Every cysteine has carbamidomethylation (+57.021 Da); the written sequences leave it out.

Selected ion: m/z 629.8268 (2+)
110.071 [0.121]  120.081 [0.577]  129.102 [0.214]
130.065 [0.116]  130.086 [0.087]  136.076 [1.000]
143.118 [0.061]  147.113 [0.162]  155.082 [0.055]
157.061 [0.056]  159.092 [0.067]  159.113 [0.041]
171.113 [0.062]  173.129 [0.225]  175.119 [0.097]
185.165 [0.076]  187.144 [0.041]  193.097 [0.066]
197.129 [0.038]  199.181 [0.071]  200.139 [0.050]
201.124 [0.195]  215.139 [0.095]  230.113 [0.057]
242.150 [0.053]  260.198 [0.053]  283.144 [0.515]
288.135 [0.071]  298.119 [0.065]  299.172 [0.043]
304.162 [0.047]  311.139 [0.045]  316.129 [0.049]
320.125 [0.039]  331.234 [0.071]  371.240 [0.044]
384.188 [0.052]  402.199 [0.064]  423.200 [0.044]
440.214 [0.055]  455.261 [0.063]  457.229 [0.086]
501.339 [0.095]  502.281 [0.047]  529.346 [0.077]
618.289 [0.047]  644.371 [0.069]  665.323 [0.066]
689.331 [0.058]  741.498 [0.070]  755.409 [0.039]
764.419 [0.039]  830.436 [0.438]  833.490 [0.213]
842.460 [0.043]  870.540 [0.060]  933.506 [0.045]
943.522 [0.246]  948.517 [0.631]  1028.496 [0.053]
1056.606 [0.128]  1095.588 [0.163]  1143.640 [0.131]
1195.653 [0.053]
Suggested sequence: YFDGFQGLAIK (secure, 99%)
Chemical formula: C61H87N13O16 | Monoisotopic mass: 1257.6394 Da | Precursor error: -0.3 ppm | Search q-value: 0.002
Matched peaks: imm. Y 136.076; y9 948.517; imm. F 120.081; a2 283.144; y1-18 129.102; y8 833.490; y10 1095.588; y1 147.113; y5 501.339; y1-17 130.086; y3 331.234; int GL 171.113; int GL-28 143.118; y2 260.198; int GLA 242.150; b2 311.139; int QGL 299.172; int FDG 320.125

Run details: The protease here was trypsin. Spectrometer: Orbitrap Exploris 480.